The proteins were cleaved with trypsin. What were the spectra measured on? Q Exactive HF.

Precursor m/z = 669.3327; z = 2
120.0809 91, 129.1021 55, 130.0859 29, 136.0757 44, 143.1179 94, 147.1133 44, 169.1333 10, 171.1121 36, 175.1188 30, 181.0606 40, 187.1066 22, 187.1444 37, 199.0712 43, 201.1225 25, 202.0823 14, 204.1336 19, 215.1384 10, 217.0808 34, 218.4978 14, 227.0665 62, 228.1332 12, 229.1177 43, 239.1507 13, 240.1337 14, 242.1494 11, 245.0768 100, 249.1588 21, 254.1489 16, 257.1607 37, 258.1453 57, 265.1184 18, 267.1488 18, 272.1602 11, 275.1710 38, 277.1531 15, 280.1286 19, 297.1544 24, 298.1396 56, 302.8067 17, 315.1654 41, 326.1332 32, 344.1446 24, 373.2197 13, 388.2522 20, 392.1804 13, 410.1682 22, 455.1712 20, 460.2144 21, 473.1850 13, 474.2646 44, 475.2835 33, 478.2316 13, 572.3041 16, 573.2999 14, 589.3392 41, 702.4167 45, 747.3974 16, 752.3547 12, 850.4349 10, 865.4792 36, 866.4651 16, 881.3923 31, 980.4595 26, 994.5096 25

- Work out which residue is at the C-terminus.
  It is lysine (K).

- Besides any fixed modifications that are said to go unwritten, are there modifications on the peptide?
  No, there is none to report.

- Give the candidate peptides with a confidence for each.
  EDVEYINSIQK 0.99

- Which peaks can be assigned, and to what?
  129.1021 [y1-H2O], 130.0859 [y1-NH3], 136.0757 [imm Y], 147.1133 [y1], 217.0808 [a2], 227.0665 [b2-H2O], 245.0768 [b2], 257.1607 [y2-H2O], 258.1453 [y2-NH3], 275.1710 [y2], 297.1544 [int. INS-H2O], 315.1654 [int. INS], 326.1332 [b3-H2O], 344.1446 [b3], 388.2522 [y3], 392.1804 [int. VEY], 455.1712 [b4-H2O], 473.1850 [b4], 475.2835 [y4], 478.2316 [int. YINS], 572.3041 [y5-NH3], 589.3392 [y5], 702.4167 [y6], 865.4792 [y7], 994.5096 [y8]

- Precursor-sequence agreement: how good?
  Calc. m/z 669.3328, error -0.2 ppm.

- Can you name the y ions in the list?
  y1, y2, y3, y4, y5, y6, y7 and y8.

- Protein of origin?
  Glutamine--tRNA ligase (glnS, B4EV71, Proteus mirabilis), residues 74 to 84.